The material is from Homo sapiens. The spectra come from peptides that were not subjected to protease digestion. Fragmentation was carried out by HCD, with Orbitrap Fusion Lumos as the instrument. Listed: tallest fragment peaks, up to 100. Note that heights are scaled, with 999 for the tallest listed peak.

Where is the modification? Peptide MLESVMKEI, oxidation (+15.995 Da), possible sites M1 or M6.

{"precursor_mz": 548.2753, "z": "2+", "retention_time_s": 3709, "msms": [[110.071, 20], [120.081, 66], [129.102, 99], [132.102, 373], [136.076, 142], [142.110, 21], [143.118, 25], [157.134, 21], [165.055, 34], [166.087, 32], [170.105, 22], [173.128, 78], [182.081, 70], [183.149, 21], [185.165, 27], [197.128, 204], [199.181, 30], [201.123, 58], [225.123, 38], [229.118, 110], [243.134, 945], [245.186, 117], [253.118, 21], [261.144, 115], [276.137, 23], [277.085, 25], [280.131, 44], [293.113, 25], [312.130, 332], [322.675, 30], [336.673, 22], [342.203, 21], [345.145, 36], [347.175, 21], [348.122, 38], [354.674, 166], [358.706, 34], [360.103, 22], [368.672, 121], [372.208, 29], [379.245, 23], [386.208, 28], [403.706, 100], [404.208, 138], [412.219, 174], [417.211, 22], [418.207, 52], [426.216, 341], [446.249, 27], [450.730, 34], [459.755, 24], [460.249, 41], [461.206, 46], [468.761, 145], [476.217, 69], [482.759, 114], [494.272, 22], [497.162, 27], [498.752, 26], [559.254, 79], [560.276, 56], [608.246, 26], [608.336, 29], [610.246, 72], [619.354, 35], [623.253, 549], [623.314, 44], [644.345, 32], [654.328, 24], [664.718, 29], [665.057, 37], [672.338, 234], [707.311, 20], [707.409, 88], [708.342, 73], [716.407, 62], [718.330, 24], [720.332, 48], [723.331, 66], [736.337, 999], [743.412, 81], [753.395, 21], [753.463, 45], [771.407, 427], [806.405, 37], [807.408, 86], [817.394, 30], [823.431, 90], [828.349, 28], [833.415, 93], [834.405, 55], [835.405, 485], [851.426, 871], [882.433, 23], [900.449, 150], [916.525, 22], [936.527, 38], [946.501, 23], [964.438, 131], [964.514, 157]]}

y7^2+ at 426.216, y7 at 851.426 and y8 at 964.514 will fit M6 but will not fit M1. Modified at M6: MLESVM[Oxidation]KEI.

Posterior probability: 99%
Interpreted peaks: 132.102 is y1; 243.134 is y2-H2O; 261.144 is y2; 372.208 is y3-NH3; 417.211 is y7-H2O^2+; 418.207 is b7^2+; 426.216 is y7^2+; 461.206 is b4; 482.759 is y8^2+; 560.276 is b5; 707.311 is b6; 771.407 is b7-CH4SO; 807.408 is a7; 817.394 is b7-H2O; 833.415 is y7-H2O; 834.405 is y7-NH3; 835.405 is b7; 851.426 is y7; 900.449 is b8-CH4SO; 946.501 is y8-H2O; 964.438 is b8; 964.514 is y8